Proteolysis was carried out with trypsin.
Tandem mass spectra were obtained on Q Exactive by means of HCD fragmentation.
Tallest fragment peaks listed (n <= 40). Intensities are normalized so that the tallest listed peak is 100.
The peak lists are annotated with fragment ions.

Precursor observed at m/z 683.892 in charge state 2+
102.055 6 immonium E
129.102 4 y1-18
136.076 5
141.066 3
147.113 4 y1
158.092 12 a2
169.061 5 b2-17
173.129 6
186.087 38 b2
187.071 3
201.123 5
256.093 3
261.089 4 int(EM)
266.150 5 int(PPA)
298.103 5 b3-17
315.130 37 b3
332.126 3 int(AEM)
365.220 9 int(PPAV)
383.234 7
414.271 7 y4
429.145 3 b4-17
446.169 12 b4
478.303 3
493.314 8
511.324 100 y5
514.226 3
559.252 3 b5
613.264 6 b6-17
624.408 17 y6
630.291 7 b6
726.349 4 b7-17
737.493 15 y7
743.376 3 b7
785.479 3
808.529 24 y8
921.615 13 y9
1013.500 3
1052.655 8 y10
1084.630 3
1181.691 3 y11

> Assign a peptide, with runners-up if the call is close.
NAEMLALLPPAVK
How sure: confident, 99%
Next best: none found

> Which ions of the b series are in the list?
b2, b3, b4, b5, b6 and b7.

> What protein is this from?
Nucleosome assembly protein 1-like 1 (PSYICH_LOCUS3152, A0A9P0G8K8), residues 46 to 58.

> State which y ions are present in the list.
y1, y4, y5, y6, y7, y8, y9, y10 and y11.

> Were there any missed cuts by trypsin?
No site was missed.